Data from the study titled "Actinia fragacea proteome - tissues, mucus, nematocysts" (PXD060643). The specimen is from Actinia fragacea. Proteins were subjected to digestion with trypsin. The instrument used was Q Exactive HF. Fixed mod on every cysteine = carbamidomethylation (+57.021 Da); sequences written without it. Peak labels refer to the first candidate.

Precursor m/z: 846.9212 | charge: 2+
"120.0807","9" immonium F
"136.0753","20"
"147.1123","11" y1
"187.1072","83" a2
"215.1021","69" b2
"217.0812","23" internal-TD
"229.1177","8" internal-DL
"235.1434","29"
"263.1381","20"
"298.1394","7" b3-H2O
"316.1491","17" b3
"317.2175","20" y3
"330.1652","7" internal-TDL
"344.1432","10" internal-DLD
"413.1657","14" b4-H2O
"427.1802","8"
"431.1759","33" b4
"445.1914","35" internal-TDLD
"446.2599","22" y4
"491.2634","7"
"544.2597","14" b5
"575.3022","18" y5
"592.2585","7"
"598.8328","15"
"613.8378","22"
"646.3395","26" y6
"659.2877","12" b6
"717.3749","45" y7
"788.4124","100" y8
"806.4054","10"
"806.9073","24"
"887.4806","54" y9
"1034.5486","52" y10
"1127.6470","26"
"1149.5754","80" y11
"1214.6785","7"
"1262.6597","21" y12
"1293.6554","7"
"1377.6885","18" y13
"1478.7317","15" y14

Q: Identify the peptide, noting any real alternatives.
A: DVTDLDFVAAAEEGLK
Match confidence: 0.99

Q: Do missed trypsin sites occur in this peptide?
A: No missed sites.

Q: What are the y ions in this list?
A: y1, y3, y4, y5, y6, y7, y8, y9, y10, y11, y12, y13 and y14.

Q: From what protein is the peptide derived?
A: Prominin-1-A-like isoform X1 (LOC116292800, A0A6P8HTV5, Actinia tenebrosa), residues 342 to 357.

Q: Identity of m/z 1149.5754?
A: The ion at m/z 1149.5754 is y11, corresponding to the last 11 residues (DFVAAAEEGLK), charge 1+.